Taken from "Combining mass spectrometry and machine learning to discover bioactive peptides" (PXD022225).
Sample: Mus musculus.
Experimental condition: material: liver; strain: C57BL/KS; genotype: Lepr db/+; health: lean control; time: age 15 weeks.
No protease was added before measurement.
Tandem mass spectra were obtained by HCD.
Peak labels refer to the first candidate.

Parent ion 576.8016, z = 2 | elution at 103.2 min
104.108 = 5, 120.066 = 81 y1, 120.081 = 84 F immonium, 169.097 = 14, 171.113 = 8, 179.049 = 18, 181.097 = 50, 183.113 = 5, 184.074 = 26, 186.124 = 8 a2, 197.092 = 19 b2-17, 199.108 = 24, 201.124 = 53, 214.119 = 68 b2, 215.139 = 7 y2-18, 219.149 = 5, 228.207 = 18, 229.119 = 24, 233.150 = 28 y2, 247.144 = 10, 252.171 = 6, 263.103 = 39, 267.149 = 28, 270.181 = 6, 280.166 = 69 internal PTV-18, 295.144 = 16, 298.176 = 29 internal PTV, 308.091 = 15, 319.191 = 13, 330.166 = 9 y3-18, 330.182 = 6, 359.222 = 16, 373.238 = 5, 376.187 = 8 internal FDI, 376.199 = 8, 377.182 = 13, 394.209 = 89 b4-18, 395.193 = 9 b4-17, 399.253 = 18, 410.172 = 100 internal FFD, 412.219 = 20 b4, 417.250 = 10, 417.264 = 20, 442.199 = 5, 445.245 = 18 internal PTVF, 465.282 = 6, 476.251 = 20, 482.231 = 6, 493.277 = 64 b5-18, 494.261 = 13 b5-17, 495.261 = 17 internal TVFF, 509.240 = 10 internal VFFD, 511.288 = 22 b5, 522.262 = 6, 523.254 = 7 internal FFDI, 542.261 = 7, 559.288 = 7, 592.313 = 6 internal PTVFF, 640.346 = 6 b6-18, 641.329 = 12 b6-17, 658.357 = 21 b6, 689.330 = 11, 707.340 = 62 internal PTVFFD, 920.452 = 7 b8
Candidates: {"VNPTVFFDIT": 0.99}
Modified residues: none | Intensity explained: 62% | Bond coverage: 6 of 9 | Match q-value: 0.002 | Protein: Peptidyl-prolyl cis-trans isomerase A (Ppia, P17742) | Protein positions: 2-11 | Species: Mus musculus | Stretches of unproven order: V1-N2, P3-T4, F7-D8